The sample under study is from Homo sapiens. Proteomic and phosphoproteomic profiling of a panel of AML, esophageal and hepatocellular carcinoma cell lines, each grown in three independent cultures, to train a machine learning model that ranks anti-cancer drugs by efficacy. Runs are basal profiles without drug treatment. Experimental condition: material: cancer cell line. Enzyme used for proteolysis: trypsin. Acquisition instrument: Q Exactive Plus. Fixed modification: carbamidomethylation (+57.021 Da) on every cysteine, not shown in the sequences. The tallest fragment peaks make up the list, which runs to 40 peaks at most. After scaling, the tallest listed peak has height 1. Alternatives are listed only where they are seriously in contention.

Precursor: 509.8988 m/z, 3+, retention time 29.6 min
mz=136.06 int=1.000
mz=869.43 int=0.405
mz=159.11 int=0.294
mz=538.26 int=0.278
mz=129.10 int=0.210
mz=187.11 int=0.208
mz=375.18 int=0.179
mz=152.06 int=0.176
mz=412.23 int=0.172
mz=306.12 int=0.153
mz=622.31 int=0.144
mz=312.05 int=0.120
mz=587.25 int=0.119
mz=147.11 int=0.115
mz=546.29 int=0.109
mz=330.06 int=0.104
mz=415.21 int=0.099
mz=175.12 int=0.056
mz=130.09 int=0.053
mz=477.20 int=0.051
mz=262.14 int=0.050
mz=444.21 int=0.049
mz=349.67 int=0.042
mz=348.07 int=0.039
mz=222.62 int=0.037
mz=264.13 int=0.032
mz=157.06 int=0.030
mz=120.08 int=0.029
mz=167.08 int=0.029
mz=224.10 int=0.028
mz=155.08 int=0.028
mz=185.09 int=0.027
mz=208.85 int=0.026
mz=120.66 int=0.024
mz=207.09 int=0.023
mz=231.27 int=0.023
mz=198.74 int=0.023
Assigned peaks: {"147.11": "y1", "262.14": "y2", "546.29": "y5", "869.43": "y8", "587.25": "y10(2+)", "187.11": "b2", "129.10": "y1-H2O", "130.09": "y1-NH3", "538.26": "y10-H3PO4(2+)", "622.31": "y12-H3PO4(2+)", "159.11": "a2"}
Leading candidate: VSPAHS(+79.97)PPENGLDK, probability 90%
Mods: phosphorylation on S6 | Molecular formula: C62H99N18O25P | Calculated mass: 1526.6766 Da | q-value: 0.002 | Protein match: Transducin-like enhancer protein 3 (TLE3, Q04726) | Precursor neutral mass: 1526.675 Da | Order not fixed by the main ion series: V1-S2, P3-A4, H5-S6, P7-E9, N10-L12